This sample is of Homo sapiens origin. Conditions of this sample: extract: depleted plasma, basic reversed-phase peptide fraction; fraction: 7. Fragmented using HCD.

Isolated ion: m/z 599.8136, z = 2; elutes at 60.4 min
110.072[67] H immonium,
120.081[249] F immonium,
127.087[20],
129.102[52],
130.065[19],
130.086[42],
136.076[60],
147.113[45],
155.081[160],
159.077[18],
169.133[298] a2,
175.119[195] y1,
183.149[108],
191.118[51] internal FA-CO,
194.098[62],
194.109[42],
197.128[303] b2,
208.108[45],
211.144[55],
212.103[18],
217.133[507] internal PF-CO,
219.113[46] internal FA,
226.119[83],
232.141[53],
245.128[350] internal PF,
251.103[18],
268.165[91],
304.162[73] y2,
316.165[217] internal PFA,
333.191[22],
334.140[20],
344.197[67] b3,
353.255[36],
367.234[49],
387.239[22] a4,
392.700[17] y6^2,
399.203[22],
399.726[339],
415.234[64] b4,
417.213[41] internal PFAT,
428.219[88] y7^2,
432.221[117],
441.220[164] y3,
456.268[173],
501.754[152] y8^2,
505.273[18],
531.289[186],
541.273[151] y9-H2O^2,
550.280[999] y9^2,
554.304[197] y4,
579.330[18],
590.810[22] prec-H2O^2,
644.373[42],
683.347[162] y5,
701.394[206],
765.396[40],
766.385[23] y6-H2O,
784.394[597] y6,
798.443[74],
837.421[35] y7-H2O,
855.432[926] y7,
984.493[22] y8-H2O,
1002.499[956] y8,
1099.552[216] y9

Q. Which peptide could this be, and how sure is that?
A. VPFATELHER (prob. 0.99)

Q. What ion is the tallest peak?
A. The annotation at m/z 550.280 is y9^2, which stands for the last 9 residues (PFATELHER), charge 2+.

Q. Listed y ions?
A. y1, y2, y3, y4, y5, y6, y7, y8 and y9.

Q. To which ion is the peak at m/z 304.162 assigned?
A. m/z 304.162 represents y2, namely the last 2 residues (ER), charge 1+.

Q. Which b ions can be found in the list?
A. b2, b3 and b4.